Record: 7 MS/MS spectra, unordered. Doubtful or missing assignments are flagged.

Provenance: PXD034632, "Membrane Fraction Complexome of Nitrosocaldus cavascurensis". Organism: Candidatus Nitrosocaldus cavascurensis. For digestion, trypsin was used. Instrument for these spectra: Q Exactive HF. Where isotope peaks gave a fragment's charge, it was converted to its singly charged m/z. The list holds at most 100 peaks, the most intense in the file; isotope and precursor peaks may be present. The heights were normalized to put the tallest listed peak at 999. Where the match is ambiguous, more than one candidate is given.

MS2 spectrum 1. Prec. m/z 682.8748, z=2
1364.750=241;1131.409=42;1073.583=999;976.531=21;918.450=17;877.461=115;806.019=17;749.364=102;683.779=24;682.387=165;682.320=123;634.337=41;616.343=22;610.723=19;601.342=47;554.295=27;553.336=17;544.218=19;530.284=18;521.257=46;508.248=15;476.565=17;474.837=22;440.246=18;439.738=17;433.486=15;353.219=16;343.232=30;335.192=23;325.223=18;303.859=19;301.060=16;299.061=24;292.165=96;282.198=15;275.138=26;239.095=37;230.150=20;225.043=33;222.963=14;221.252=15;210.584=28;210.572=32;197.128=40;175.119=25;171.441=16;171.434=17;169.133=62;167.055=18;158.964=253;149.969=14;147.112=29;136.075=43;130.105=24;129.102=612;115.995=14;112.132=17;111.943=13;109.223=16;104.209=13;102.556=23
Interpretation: YKPVKDIGESTK
Certainty: very high, 99%
Calculated mass: 1363.7347 Da
Species: Candidatus Nitrosocaldus
Ions assigned:
| m/z | ion |
|---|---|
| 129.102 | y1-H2O |
| 130.105 | y1-H2O M+1 |
| 136.075 | immonium Y |
| 147.112 | y1 |
| 169.133 | int. PV-CO |
| 197.128 | int. PV |
| 230.150 | y2-H2O |
| 275.138 | b2-NH3 |
| 292.165 | b2 |
| 325.223 | int. KPV |
| 335.192 | y3 |
| 440.246 | int. PVKD |
| 521.257 | y5 |
| 553.336 | int. PVKDI |
| 601.342 | y11^2 |
| 634.337 | y6 |
| 749.364 | y7 |
| 877.461 | y8 |
| 976.531 | y9 |
| 1073.583 | y10 |

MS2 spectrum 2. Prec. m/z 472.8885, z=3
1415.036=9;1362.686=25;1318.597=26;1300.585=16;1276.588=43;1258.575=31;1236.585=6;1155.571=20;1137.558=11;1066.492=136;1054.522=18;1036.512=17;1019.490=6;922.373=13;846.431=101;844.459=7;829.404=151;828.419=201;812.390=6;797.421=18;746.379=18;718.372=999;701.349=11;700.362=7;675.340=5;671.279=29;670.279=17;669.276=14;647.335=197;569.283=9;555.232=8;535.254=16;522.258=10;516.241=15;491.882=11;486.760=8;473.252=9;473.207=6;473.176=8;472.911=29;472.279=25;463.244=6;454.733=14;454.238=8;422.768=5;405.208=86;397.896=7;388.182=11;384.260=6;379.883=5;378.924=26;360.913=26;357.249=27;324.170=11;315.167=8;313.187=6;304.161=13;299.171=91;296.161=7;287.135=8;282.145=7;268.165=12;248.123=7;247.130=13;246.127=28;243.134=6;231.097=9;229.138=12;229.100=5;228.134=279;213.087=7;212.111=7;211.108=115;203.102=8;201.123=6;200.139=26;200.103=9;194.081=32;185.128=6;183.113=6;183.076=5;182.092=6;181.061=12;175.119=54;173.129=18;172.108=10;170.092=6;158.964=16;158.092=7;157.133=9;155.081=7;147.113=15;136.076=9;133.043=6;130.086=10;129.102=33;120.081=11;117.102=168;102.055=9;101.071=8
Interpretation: NM(+15.99)TEQFKEM(+15.99)VK
Certainty: high, 90%
Calculated mass: 1415.6425 Da
Species: Candidatus Nitrosocaldus
Ions assigned:
| m/z | ion |
|---|---|
| 101.071 | immonium Q |
| 102.055 | immonium E |
| 120.081 | immonium F |
| 129.102 | y1-H2O |
| 130.086 | y1-NH3 |
| 147.113 | y1 |
| 454.238 | y7-H2O^2 |
| 454.733 | y7-NH3^2 |
| 463.244 | y7^2 |
| 522.258 | y4 |
| 569.283 | y9-H2O^2 |
| 797.421 | y6 |
| 1036.512 | y8-H2O |
| 1054.522 | y8 |
| 1137.558 | y9-H2O |
| 1155.571 | y9 |

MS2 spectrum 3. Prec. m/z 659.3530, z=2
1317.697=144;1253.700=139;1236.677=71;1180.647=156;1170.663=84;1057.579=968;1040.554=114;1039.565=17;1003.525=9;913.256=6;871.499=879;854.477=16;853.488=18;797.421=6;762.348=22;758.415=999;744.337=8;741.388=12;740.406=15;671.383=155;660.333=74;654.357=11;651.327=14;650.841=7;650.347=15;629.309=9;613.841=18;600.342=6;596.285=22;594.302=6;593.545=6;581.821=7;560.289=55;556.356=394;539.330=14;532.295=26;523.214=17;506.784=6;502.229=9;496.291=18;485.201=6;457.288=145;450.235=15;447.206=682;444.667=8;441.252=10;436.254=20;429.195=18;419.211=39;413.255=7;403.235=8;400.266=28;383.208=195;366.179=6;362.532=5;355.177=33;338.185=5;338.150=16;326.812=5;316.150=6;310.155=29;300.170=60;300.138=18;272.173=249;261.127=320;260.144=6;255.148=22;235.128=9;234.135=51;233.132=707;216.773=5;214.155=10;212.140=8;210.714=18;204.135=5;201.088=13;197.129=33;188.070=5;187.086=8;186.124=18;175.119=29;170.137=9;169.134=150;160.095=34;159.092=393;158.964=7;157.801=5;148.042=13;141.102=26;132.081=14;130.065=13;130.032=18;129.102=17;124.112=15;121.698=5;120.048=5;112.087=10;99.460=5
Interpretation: M(+15.99)LWISDVGKPR
Certainty: very high, 99%
Calculated mass: 1316.6911 Da
Species: Candidatus Nitrosocaldus
Ions assigned:
| m/z | ion |
|---|---|
| 112.087 | immonium R-NH3 |
| 120.048 | a1 |
| 159.092 | immonium W |
| 160.095 | immonium W M+1 |
| 175.119 | y1 |
| 186.124 | int. GK |
| 197.129 | b2-CH4SO |
| 233.132 | a2 |
| 234.135 | a2 M+1 |
| 255.148 | y2-NH3 |
| 261.127 | b2 |
| 272.173 | y2 |
| 300.170 | int. LW |
| 316.150 | int. ISD |
| 383.208 | b3-CH4SO |
| 400.266 | y3 |
| 413.255 | int. LWI |
| 419.211 | a3 |
| 429.195 | b3-H2O |
| 436.254 | y8^2 |
| 447.206 | b3 |
| 457.288 | y4 |
| 496.291 | b4-CH4SO |
| 502.229 | int. WISD |
| 532.295 | a4 |
| 539.330 | y5-NH3 |
| 556.356 | y5 |
| 560.289 | b4 |
| 629.309 | b5-H2O |
| 650.347 | precursor-H2O^2 |
| 654.357 | y6-NH3 |
| 671.383 | y6 |
| 740.406 | y7-H2O |
| 741.388 | y7-NH3 |
| 744.337 | b6-H2O |
| 758.415 | y7 |
| 762.348 | b6 |
| 797.421 | b7-CH4SO |
| 853.488 | y8-H2O |
| 854.477 | y8-NH3 |
| 871.499 | y8 |
| 1039.565 | y9-H2O |
| 1040.554 | y9-NH3 |
| 1057.579 | y9 |
| 1170.663 | y10 |
| 1317.697 | precursor |

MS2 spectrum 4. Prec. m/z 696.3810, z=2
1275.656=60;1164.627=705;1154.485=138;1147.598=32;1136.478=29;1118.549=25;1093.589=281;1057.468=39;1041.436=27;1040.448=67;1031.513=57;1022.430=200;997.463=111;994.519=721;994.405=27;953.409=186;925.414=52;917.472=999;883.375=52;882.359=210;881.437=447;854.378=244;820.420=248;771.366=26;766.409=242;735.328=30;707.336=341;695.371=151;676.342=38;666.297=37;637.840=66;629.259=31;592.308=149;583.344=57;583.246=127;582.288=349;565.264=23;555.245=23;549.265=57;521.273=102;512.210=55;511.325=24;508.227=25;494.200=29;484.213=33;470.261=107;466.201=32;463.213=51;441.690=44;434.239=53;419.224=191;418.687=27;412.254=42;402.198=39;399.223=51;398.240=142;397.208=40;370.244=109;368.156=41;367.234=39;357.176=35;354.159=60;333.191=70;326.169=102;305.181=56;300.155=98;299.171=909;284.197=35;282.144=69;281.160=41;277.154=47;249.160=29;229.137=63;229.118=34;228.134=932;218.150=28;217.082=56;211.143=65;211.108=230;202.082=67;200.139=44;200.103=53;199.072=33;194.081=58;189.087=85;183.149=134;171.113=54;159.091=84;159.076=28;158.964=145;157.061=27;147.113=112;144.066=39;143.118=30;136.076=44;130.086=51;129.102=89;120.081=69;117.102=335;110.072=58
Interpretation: VQAVIDAIYNSAK
Certainty: very high, 99%
Calculated mass: 1390.7456 Da
Species: Candidatus Nitrosocaldus
Ions assigned:
| m/z | ion |
|---|---|
| 129.102 | y1-H2O |
| 130.086 | y1-NH3 |
| 136.076 | immonium Y |
| 143.118 | int. AV-CO |
| 147.113 | y1 |
| 159.076 | int. SA |
| 171.113 | int. AV |
| 200.103 | int. QA |
| 200.139 | a2 |
| 202.082 | int. NS |
| 211.108 | b2-NH3 |
| 218.150 | y2 |
| 228.134 | b2 |
| 229.118 | int. ID |
| 229.137 | b2 M+1 |
| 249.160 | int. IY-CO |
| 277.154 | int. IY |
| 281.160 | b3-H2O |
| 282.144 | b3-NH3 |
| 284.197 | int. AVI |
| 299.171 | b3 |
| 300.155 | int. IDA |
| 305.181 | y3 |
| 370.244 | a4 |
| 398.240 | b4 |
| 399.223 | int. AVID |
| 402.198 | y4-NH3 |
| 412.254 | int. QAVI |
| 419.224 | y4 |
| 511.325 | b5 |
| 565.264 | y5-NH3 |
| 582.288 | y5 |
| 637.840 | y12-H2O^2 |
| 766.409 | y7 |
| 881.437 | y8 |
| 994.519 | y9 |
| 1093.589 | y10 |
| 1147.598 | y11-NH3 |
| 1164.627 | y11 |
| 1275.656 | y12-NH3 |

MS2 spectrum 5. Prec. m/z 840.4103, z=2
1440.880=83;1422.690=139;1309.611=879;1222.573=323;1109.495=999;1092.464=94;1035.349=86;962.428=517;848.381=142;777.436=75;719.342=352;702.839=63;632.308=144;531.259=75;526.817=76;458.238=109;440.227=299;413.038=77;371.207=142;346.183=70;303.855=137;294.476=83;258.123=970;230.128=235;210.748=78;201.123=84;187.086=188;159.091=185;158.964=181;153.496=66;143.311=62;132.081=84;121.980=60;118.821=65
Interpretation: AWISLFNESTNAGNR
Certainty: very high, 99%
Calculated mass: 1678.8063 Da
Species: Candidatus Nitrosocaldus
Ions assigned:
| m/z | ion |
|---|---|
| 159.091 | immonium W |
| 201.123 | int. IS |
| 230.128 | a2 |
| 258.123 | b2 |
| 346.183 | y3 |
| 371.207 | b3 |
| 440.227 | b4-H2O |
| 458.238 | b4 |
| 531.259 | y5 |
| 632.308 | y6 |
| 702.839 | y13-H2O^2 |
| 719.342 | y7 |
| 848.381 | y8 |
| 962.428 | y9 |
| 1092.464 | y10-NH3 |
| 1109.495 | y10 |
| 1222.573 | y11 |
| 1309.611 | y12 |
| 1422.690 | y13 |

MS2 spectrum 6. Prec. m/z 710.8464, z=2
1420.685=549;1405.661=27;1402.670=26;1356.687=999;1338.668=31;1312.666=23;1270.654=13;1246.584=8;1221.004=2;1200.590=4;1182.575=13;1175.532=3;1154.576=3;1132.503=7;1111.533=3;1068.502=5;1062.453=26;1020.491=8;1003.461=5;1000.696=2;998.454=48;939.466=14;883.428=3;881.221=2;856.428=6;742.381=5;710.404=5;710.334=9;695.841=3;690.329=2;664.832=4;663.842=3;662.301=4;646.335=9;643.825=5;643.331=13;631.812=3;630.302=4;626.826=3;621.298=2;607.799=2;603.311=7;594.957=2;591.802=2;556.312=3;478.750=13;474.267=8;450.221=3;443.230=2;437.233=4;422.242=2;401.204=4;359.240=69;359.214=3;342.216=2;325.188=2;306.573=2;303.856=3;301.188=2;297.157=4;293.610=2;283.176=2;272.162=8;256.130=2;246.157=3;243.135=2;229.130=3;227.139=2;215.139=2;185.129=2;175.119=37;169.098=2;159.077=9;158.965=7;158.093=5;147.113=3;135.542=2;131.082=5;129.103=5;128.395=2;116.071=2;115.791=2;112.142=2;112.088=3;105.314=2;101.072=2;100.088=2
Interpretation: SALEM(+15.99)NREDLAR
Certainty: low, 60%
Ions assigned:
| m/z | ion |
|---|---|
| 112.088 | immonium R-NH3 |
| 131.082 | a2 |
| 158.093 | y1-NH3 |
| 159.077 | b2 |
| 175.119 | y1 |
| 229.130 | y2-NH3 |
| 246.157 | y2 |
| 272.162 | b3 |
| 342.216 | y3-NH3 |
| 359.240 | y3 |
| 401.204 | b4 |
| 437.233 | y7^2 |
| 474.267 | y4 |
| 603.311 | y5 |
| 631.812 | y10^2 |
| 742.381 | y6-NH3 |
| 856.428 | y7-NH3 |
| 883.428 | b8-CH4SO |
| 998.454 | b9-CH4SO |
| 1003.461 | y8-NH3 |
| 1020.491 | y8 |
| 1062.453 | b9 |
| 1111.533 | b10-CH4SO |
| 1132.503 | y9-NH3 |
| 1175.532 | b10 |
| 1182.575 | b11-CH4SO |
| 1246.584 | b11 |
| 1420.685 | precursor |

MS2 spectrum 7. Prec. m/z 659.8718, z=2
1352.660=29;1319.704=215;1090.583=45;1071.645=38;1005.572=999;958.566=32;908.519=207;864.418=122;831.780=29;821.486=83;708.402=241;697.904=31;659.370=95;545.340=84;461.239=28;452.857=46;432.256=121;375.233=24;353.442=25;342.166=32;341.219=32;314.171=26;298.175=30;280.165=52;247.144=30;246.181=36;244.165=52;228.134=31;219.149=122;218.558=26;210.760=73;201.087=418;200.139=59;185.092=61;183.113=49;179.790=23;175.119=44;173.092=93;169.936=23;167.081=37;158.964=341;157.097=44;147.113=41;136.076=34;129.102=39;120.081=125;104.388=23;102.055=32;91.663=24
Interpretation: AEIPSLYIGSIR
Certainty: very high, 99%
Calculated mass: 1317.7293 Da
Species: Candidatus Nitrosocaldus
Ions assigned:
| m/z | ion |
|---|---|
| 102.055 | immonium E |
| 136.076 | immonium Y |
| 157.097 | int. PS-CO |
| 167.081 | int. PS-H2O |
| 173.092 | a2 |
| 175.119 | y1 |
| 185.092 | int. PS |
| 201.087 | b2 |
| 280.165 | int. IPS-H2O |
| 298.175 | int. IPS |
| 314.171 | b3 |
| 375.233 | y3 |
| 432.256 | y4 |
| 461.239 | int. PSLY |
| 545.340 | y5 |
| 708.402 | y6 |
| 821.486 | y7 |
| 908.519 | y8 |
| 1005.572 | y9 |